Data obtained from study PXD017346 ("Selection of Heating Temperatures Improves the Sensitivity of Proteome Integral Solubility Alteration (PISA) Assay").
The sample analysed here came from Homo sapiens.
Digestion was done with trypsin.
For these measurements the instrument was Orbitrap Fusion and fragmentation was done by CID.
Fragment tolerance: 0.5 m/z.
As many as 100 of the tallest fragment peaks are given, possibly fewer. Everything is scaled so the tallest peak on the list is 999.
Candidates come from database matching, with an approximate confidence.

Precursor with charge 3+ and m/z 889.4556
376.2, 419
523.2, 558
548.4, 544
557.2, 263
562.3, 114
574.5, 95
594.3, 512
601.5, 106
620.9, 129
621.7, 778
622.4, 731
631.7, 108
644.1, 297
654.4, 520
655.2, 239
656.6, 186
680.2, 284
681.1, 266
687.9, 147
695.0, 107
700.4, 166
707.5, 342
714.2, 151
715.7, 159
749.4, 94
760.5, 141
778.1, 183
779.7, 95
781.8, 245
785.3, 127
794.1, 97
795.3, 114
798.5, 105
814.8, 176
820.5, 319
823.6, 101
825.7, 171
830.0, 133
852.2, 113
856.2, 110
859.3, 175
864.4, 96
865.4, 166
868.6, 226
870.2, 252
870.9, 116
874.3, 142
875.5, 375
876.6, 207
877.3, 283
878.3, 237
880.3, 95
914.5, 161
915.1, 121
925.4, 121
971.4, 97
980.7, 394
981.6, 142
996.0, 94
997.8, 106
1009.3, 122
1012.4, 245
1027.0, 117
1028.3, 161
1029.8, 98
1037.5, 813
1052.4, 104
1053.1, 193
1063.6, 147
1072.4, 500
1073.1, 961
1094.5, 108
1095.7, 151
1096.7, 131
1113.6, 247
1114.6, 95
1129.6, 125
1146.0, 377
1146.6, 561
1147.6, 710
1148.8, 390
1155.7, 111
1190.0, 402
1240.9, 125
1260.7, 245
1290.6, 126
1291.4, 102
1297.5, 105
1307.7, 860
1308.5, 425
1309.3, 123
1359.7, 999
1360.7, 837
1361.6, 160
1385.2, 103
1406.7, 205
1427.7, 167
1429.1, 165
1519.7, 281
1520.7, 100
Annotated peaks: 376.2 -> y3 | 523.2 -> y4 | 594.3 -> y5 | 707.5 -> y6 | 820.5 -> y7 | 1147.6 -> y10 | 574.5 -> y10^2 | 1307.7 -> y11 | 654.4 -> y11^2 | 1406.7 -> y12 | 865.4 -> b5 | 1113.6 -> b7 | 1260.7 -> b8 | 1359.7 -> b9 | 1519.7 -> b10 | 760.5 -> b10^2 | 980.7 -> b14^2 | 1037.5 -> b15^2 | 1072.4 -> b16^2 | 1190.0 -> b18^2 | 915.1 -> b13-H2O^2 | 1146.0 -> b17^2 or y19^2 | 1114.6 -> b7 M+1 | 1148.8 -> y10 M+1 | 1308.5 -> y11 M+1 | 1360.7 -> b9 M+1 | 1520.7 -> b10 M+1
Candidate sequences:
* [TMT6plex]-FYPLDFTFVC[Carbamidomethyl]PTEIIAFSNR - 99%
Bond coverage: 11 of 19; Protein: Peroxiredoxin-2 (PRDX2, P32119); Protein positions: 42-61; Taxon: Homo sapiens; Measured neutral mass: 2665.345 Da; Specificity: one end was not made by the enzyme; Residues the ladder does not order: F1-D5, F6-T7, P11-E13, N19-R20